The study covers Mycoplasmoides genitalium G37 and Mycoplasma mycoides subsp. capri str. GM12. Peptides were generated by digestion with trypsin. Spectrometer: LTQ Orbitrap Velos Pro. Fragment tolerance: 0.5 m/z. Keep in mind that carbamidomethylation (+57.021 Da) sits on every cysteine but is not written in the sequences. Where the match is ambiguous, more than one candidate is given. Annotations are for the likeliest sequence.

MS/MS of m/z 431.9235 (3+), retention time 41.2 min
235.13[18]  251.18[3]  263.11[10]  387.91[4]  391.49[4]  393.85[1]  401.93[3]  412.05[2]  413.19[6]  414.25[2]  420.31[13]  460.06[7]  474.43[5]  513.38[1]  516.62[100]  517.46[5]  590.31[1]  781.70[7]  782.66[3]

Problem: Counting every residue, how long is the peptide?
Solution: Number of residues: 11.

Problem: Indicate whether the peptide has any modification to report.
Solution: No, none.

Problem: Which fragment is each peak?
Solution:
516.62 y9^2+
235.13 a2
263.11 b2
460.06 y8^2+
781.70 y7
474.43 y4
391.49 y7^2+
401.93 b7-H2O^2+
782.66 y7 isotope
513.38 b4

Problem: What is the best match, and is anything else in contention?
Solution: DFLHPPITLLK
Est. probability: 99%